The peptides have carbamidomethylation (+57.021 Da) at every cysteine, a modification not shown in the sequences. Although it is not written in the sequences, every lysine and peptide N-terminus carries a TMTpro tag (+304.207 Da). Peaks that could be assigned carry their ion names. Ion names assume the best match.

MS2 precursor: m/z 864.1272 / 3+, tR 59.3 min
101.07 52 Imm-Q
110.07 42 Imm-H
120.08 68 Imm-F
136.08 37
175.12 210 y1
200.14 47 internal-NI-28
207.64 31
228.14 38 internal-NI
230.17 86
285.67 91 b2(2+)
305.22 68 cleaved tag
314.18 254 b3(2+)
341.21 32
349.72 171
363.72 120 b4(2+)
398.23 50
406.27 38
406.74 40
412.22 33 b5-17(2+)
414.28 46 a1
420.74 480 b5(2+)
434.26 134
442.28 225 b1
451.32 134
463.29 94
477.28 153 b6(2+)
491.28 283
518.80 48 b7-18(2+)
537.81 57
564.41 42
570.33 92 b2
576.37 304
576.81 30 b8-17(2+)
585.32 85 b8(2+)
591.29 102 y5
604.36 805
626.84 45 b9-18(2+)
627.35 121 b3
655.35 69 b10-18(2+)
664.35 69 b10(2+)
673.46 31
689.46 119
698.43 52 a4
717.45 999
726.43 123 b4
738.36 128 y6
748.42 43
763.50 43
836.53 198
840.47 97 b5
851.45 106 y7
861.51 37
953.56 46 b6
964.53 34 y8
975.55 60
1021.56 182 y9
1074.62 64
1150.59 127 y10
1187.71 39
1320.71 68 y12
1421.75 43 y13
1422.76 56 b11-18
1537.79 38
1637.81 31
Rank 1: HQGVNITDTGLEGLLFGMLDR
Match confidence: very strong
Alternative assignments: none
PTMs: only the fixed ones; Chemical formula: C107[13C]7H185N29[15N]2O35S; Calculated mass: 2589.3546 Da; Precursor error: +2.0 ppm; Backbone bonds with an ion: 16 of 20; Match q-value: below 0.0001; From protein: HEAT repeat-containing protein 5B (Heatr5b, Q8C547); Precursor neutral mass: 2589.360 Da

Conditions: Organism(s): Mus musculus. Sample conditions: material: medial prefrontal cortex. Enzyme: trypsin. Instrument for these spectra: Orbitrap Fusion Lumos.